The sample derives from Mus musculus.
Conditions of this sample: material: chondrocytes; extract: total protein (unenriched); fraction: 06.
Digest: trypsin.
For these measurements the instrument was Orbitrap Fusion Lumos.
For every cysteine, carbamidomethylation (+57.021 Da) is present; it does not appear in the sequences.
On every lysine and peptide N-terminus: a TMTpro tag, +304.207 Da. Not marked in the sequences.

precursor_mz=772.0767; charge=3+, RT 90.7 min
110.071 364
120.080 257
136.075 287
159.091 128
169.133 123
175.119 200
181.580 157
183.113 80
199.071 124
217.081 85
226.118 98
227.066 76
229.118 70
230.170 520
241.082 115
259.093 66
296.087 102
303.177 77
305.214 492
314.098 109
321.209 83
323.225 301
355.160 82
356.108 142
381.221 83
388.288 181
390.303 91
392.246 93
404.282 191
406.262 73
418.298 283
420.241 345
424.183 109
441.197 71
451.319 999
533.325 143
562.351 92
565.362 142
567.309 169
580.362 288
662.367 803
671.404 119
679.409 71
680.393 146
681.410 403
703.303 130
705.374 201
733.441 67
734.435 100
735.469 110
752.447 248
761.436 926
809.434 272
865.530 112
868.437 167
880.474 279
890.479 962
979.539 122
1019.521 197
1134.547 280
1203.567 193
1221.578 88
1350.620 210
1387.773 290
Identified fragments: y1 451.319, y2 580.362, y3 681.410, y4 752.447, y5 865.530, b1 404.282, b2 533.325, b3 662.367, b4 761.436, b5 890.479, b6 1019.521, b7 1134.547, b8 1221.578, b9 1350.620, y2-H2O 562.351, y4-H2O 734.435, b8-H2O 1203.567, a4 733.441, internal SE-H2O 199.071, internal SE 217.081, internal EV 229.118, internal EE-H2O 241.082, internal EE 259.093, tag ion 305.214
Peptide candidates: {"VEEVEEDSEVLATEK": 0.99}
Modified residues: only the fixed ones; Monoisotopic mass: 2313.2084 Da; Precursor mass error: -0.1 ppm; Explained intensity: 52%; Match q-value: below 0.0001; Protein: A-kinase anchor protein 12 (Akap12, Q9WTQ5); Species: Mus musculus; Order not fixed by the main ion series: none